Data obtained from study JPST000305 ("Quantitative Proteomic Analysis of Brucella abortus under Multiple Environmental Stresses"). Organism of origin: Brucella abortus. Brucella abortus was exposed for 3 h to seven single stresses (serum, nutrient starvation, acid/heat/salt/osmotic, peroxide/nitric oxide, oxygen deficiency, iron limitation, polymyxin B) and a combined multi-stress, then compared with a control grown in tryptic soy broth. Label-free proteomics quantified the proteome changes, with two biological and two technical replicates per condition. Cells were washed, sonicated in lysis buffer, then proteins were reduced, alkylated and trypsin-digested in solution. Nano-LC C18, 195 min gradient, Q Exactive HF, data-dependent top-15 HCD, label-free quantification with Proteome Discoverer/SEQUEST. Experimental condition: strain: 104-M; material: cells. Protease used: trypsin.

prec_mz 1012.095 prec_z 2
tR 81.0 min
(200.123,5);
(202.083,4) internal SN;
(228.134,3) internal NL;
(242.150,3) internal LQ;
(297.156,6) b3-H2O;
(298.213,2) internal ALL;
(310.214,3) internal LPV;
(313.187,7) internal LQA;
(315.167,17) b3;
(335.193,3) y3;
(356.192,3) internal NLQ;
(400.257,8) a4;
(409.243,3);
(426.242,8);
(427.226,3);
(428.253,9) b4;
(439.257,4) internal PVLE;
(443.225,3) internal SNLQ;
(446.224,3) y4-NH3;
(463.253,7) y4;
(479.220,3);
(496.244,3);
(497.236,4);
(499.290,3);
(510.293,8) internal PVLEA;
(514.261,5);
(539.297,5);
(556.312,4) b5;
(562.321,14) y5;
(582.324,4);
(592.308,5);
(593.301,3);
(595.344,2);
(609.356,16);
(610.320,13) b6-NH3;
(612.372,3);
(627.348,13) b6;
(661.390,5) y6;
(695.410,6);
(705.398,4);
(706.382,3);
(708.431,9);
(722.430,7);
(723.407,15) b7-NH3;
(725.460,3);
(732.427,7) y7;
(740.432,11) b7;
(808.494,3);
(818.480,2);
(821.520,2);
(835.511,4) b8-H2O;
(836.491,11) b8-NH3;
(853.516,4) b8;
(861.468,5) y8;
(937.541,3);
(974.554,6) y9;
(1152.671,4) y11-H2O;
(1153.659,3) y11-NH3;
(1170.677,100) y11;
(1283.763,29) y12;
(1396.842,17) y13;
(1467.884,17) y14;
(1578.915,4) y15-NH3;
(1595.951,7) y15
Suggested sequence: LSNLQALLPVLEAVVQTSK [firm]
Modifications: none
Molecular formula: C91H159N23O28
Monoisotopic mass: 2022.1725 Da
Explained intensity: 76%
Bonds covered: 13 of 18
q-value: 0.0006
Source protein: Chaperonin GroEL (groEL, P0CB35)
Residues: 227-245
Protein's organism: Brucella abortus
Precursor neutral mass: 2022.175 Da